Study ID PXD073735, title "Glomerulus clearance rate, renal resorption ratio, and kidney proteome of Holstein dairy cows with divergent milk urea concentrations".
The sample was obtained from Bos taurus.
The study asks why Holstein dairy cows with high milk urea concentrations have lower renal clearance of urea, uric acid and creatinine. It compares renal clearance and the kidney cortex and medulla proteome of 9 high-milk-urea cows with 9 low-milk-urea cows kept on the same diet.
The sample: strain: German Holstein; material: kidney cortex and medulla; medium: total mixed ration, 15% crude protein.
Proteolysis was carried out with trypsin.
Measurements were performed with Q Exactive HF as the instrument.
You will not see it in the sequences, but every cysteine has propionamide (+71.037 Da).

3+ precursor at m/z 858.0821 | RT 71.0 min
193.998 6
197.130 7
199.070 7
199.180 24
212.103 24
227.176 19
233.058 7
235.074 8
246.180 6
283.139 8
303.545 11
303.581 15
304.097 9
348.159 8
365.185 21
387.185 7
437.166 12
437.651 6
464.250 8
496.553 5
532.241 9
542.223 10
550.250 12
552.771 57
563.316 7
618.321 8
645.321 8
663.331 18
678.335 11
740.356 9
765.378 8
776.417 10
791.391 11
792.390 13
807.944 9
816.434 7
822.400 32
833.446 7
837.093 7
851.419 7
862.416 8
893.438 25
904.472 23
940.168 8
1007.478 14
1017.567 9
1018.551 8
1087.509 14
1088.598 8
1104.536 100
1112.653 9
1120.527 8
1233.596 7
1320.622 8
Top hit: YSPSPLGRM(+15.99)VNSYAPSTLMTMPR
Probability correct: 30%
Competing matches: YSPSPLGRMVNSYAPSTLM(+15.99)TMPR (confidence 15%); YSPSPLGRMVNSYAPSTLMTM(+15.99)PR (confidence 10%); another sequence or form (confidence 45%)
The peaks do not settle the modification site.
Measured neutral mass: 2571.224 Da
Marked peaks (first sequence):
348.159: b3
532.241: b5
552.771: b10^2
645.321: b6
862.416: b16^2
1087.509: b10-NH3
1104.536: b10